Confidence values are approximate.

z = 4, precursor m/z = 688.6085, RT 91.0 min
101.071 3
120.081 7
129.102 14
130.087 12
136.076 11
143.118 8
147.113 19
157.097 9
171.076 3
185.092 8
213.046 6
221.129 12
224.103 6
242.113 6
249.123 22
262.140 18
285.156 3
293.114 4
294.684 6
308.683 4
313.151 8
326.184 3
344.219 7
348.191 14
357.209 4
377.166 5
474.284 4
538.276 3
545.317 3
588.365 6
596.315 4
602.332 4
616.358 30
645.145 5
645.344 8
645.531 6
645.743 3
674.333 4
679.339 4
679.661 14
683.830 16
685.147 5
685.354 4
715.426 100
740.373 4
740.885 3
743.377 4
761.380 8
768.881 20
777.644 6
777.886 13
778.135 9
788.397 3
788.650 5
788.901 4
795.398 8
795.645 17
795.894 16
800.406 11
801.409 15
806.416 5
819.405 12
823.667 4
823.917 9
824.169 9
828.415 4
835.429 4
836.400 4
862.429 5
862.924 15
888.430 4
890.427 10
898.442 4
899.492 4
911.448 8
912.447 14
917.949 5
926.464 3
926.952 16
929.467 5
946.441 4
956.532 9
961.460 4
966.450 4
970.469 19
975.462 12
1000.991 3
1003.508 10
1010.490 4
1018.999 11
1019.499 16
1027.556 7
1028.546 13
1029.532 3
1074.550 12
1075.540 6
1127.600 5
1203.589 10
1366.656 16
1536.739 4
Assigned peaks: 715.426 [b7] | 616.358 [b6] | 768.881 [y13(2+)] | 147.113 [y1] | 970.469 [y18(2+)] | 262.140 [y2] | 1366.656 [y11] | 926.952 [y17(2+)] | 683.830 [y11(2+)] | 1019.499 [y19(2+) iso1] | 862.924 [y15(2+)] | 129.102 [y1-H2O] | 679.661 [y19(3+)] | 819.405 [y14(2+)] | 130.087 [y1-NH3] | 1074.550 [y9] | 136.076 [Y immonium] | 1018.999 [y19(2+)] | 1203.589 [y10] | 890.427 [y7] | 1003.508 [y8] | 157.097 [PS-CO internal] | 956.532 [b10] | 761.380 [y6] | 185.092 [PS internal] | 143.118 [a2] | 313.151 [PSGA internal] | 120.081 [F immonium] | 224.103 [PSG-H2O internal] | 242.113 [PSG internal] | 588.365 [a6] | 917.949 [y17-H2O(2+)] | 377.166 [y3] | 961.460 [y18-H2O(2+)] | 740.373 [y12(2+)] | 1010.490 [y19-NH3(2+)] | 308.683 [b6(2+)] | 898.442 [y16(2+)] | 743.377 [y6-H2O] | 474.284 [b4] | 293.114 [YE internal] | 545.317 [b5]
First choice: GLFRAAVPSGASTGIYEALELRDN(deam)DK
Reliability: 98%
Modifications: deamidation on N24 | Molecular formula: C120H191N33O41 | Explained intensity: 57% | Bonds covered: 20 of 25 | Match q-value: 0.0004 | Order not fixed by the main ion series: G1-R4, L21-D23

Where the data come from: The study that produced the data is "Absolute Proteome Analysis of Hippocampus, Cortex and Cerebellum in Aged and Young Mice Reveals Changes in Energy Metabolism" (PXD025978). Sample: Mus musculus. Experimental condition: strain: C57BL/10J; extract: SDS lysate, MED FASP LysC and trypsin digest. Digestion: trypsin. For these measurements the instrument was Q Exactive HF and fragmentation was done by HCD.